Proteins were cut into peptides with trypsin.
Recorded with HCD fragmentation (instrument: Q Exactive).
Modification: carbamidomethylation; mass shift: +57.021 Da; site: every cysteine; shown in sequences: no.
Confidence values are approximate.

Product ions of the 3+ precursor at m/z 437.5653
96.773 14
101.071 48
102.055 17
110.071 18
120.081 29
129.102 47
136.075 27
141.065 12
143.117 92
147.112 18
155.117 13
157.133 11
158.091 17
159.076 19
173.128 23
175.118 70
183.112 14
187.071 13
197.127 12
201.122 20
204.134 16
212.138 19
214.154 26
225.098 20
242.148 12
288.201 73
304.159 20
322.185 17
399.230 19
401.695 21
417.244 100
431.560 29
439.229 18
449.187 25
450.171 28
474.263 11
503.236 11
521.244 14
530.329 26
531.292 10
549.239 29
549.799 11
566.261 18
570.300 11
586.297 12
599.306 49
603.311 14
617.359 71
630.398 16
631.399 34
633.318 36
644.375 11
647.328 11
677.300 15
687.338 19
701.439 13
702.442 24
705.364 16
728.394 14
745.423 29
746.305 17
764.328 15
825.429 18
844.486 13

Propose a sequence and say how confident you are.
  QNSHVQSIELR - 0.99

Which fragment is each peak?
a1+	101.07
imm E	102.06
imm H	110.07
y1-NH3+	158.09
int(SI-CO)	173.13
y1+	175.12
int(SI-H2O)	183.11
int(SI)	201.12
b2-H2O+	225.10
y2+	288.20
y3-H2O+	399.23
y3+	417.24
p-H2O+++	431.56
b4-H2O+	449.19
b4-NH3+	450.17
b9-H2O++	503.24
y4+	530.33
b5-NH3+	549.24
b5+	566.26
y5+	617.36
b6-NH3+	677.30
y6-NH3+	728.39
y6+	745.42
b7-NH3+	764.33
y7+	844.49

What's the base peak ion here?
The ion y3+ gives the peak at m/z 417.244; it corresponds to the last 3 residues (ELR), charge 1+.

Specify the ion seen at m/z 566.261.
The ion at m/z 566.261 is b5+, corresponding to the first 5 residues (QNSHV), charge 1+.